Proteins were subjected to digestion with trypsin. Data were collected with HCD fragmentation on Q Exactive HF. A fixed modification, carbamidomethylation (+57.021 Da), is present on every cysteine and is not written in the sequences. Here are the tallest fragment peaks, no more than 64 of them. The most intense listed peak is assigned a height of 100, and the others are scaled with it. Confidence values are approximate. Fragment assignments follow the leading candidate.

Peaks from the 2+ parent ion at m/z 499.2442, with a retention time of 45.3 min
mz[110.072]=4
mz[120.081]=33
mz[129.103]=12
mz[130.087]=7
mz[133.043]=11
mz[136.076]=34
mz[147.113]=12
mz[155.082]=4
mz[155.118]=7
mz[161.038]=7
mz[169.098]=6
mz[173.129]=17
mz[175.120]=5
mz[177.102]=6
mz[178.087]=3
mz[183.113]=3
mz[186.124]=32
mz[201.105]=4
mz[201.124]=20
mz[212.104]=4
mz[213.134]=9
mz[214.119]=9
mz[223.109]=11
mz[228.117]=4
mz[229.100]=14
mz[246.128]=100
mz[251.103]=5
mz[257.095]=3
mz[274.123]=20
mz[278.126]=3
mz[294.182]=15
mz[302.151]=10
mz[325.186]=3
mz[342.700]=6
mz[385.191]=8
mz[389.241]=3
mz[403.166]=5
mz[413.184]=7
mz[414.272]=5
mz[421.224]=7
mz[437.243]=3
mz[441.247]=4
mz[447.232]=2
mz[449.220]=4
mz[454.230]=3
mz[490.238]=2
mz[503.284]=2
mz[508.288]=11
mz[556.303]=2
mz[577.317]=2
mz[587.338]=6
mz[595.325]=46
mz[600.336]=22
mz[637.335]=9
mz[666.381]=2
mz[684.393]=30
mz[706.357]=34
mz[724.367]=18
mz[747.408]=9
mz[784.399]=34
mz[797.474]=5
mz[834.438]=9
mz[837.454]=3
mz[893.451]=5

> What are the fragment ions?
y(1)+ +K (147.113), y(2)+ +F (294.182), y(3)+ +F (441.247), y(5)+ +PG (595.325), y(6)+ +E (724.367), y(7)+ +I (837.454), b(2)+ +CI (274.123), b(3)+ +E (403.166), y(1)-H2O+ (129.103), y(1)-NH3+ (130.087), y(6)-H2O+ (706.357), a(1)+ (133.043), a(2)+ (246.128), p-H2O++ (490.238), internal PG (155.082), internal PGF (302.151), internal PGFF (449.220), Imm-F (120.081)

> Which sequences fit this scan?
CIEPGFFK
Estimated probability: 99%

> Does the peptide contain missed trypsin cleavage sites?
No missed sites.

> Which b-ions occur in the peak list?
b2 and b3.

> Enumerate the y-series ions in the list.
y1, y2, y3, y5, y6 and y7.

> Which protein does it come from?
Dehydrogenase/reductase SDR family member 9 (dhrs9, Q6PBR3), residues 203 to 210.